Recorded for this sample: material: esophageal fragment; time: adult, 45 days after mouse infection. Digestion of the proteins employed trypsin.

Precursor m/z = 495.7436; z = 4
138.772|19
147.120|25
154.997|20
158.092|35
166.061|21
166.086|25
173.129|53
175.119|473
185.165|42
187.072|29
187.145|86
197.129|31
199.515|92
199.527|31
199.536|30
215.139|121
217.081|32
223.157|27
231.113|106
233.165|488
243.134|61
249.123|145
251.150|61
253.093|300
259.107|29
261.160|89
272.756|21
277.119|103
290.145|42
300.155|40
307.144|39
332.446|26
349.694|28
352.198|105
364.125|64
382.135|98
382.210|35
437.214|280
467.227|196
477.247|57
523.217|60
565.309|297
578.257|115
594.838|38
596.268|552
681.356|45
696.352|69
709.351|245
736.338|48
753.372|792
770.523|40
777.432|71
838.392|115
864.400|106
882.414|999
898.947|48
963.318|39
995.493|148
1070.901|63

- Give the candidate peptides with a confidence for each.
  TLHDELEFIEGMKFDR (99%)

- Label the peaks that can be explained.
  158.092: y1-NH3, 175.119: y1, 187.072: internal EG, 187.145: a2, 197.129: b2-H2O, 215.139: b2, 223.157: internal LH-CO, 233.165: internal FI-CO, 243.134: internal EL, 249.123: internal EF-CO, 251.150: internal LH, 253.093: internal HD, 259.107: internal EF-H2O, 261.160: internal FI, 277.119: internal EF, 290.145: y2, 300.155: internal IEG, 352.198: b3, 364.125: internal HDE-H2O, 382.135: internal HDE, 437.214: y3, 467.227: b4, 565.309: y4, 578.257: b5-H2O, 596.268: b5, 681.356: a6, 696.352: y5, 709.351: b6, 736.338: y6-NH3, 753.372: y6, 838.392: b7, 864.400: y7-H2O, 882.414: y7, 995.493: y8